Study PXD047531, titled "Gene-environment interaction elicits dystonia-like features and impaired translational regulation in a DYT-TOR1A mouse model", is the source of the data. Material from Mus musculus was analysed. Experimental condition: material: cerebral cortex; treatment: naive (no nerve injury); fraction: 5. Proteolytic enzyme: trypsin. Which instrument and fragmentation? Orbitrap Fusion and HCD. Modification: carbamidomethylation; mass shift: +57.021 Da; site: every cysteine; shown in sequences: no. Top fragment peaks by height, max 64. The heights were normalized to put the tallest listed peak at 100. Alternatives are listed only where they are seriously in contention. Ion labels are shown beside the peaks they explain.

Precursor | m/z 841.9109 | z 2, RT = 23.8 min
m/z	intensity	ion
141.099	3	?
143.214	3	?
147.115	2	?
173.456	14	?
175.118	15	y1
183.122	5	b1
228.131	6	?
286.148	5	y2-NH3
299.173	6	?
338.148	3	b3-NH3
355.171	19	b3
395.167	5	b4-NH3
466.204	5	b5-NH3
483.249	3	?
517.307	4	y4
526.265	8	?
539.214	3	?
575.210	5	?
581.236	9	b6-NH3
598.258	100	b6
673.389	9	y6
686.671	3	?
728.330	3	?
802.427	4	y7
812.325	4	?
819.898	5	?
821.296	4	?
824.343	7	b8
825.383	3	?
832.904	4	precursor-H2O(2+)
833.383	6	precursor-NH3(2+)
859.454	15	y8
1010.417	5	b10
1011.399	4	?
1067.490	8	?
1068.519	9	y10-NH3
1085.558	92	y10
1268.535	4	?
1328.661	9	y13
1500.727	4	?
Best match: (+26.02)-RGDGADPEGEGVTLQR, probability 0.90
Modified residues: an acetaldehyde adduct on the N-terminus
Calculated monoisotopic mass: 1681.8020 Da
Share of listed intensity explained: 77%
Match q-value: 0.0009
From protein: Large neutral amino acids transporter small subunit 1 (Slc7a5, Q9Z127)
Measured neutral mass: 1681.807 Da
Residues the ladder does not order: G2-D3, G4-D6, P7-E8, G11-V12, T13-Q15